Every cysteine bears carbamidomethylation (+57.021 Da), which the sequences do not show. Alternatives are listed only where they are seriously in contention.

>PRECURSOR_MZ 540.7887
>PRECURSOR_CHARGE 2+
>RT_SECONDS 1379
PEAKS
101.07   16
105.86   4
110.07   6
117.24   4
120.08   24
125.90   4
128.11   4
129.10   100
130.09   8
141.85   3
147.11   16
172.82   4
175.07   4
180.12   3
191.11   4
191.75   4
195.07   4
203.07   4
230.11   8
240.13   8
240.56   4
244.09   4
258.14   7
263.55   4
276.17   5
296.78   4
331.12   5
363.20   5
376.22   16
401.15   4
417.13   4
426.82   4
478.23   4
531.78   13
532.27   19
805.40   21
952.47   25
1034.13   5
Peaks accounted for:
147.11	y1 +K
376.22	y3 +TQ
805.40	y7
952.47	y8 +F
276.17	b2 +KF
363.20	b3 +S
478.23	b4 +D
129.10	y1-H2O
130.09	y1-NH3
258.14	y2-NH3
531.78	parent-H2O 2+
532.27	parent-NH3 2+
175.07	internal SD-CO
203.07	internal SD
230.11	internal TQ
244.09	internal DQ
331.12	internal SDQ
101.07	Q immonium
120.08	F immonium
Possible identities:
* KFSDQVTQK, probability 99%
Modifications: none
Error: +1.6 ppm
Explained intensity: 79%
Bonds covered: 6 of 8
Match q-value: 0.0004
Protein's organism: Brugia malayi
Precursor neutral mass: 1079.563 Da
Order taken from the database: Q5-V6, T7-Q8

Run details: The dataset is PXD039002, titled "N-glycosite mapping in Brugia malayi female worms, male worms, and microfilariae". The sample was obtained from Brugia malayi. Digest: trypsin. Acquisition details: instrument Q Exactive, fragmentation HCD.